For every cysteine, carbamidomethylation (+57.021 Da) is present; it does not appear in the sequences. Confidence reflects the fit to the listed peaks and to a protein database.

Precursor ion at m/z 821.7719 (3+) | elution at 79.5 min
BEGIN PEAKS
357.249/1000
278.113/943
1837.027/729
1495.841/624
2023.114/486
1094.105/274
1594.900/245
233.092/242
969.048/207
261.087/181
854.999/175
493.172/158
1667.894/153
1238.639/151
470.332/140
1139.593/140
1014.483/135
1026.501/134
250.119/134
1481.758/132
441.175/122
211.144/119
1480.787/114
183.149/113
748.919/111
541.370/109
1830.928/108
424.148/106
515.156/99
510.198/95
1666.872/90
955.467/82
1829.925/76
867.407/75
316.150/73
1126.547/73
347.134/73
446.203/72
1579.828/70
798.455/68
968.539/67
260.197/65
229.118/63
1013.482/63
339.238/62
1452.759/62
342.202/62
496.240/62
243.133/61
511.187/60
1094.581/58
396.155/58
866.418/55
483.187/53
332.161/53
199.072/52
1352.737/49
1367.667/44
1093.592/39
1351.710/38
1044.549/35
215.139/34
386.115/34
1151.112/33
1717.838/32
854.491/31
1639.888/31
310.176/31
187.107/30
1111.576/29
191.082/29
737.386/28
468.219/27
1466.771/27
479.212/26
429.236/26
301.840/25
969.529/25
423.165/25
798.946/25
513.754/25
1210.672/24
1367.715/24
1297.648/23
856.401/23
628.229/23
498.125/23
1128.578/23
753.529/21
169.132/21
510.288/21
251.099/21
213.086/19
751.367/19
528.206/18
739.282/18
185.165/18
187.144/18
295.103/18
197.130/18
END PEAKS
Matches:
1. YNYSVEIVPVCRDDLVALPLK (99%)
Precursor mass error: +2.4 ppm
Matched intensity: 58%
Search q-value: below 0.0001
Taxon: Sordaria macrospora
Observed mass: 2462.294 Da
Residues the ladder does not order: Y1-N2, P9-D14, L15-V16, L20-K21
Fragment ions: {"169.132": "internal VP-28", "183.149": "internal LP-28", "187.107": "internal SV", "197.130": "internal VP", "211.144": "internal LP", "215.139": "internal EI-28", "229.118": "internal VE", "243.133": "internal EI", "250.119": "a2", "260.197": "y2", "261.087": "b2-17", "278.113": "b2", "316.150": "internal SVE", "339.238": "y3-18", "342.202": "internal VEI", "357.249": "y3", "423.165": "b3-18", "424.148": "b3-17", "429.236": "internal SVEI", "441.175": "b3", "470.332": "y4", "479.212": "internal YSVE", "510.198": "b4-18", "511.187": "b4-17", "528.206": "b4", "541.370": "y5", "739.282": "b6-17", "753.529": "y7", "854.491": "y15^2", "968.539": "y17^2", "1093.592": "y19^2", "1495.841": "y13", "1594.900": "y14", "1837.027": "y16", "2023.114": "y18"}

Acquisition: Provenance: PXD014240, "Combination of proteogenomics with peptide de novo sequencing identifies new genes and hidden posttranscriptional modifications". The origin of the sample is Sordaria macrospora. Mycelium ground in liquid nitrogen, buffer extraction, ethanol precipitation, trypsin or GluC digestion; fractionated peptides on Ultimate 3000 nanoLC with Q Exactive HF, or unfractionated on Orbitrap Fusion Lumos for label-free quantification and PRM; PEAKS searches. Recorded for this sample: strain: R19027 (wild type); genotype: wild type; genome: PRJNA391581; material: mycelium; time: 7 days; medium: BMM liquid medium; method: trypsin digestion, pH 8. Proteolysis: trypsin.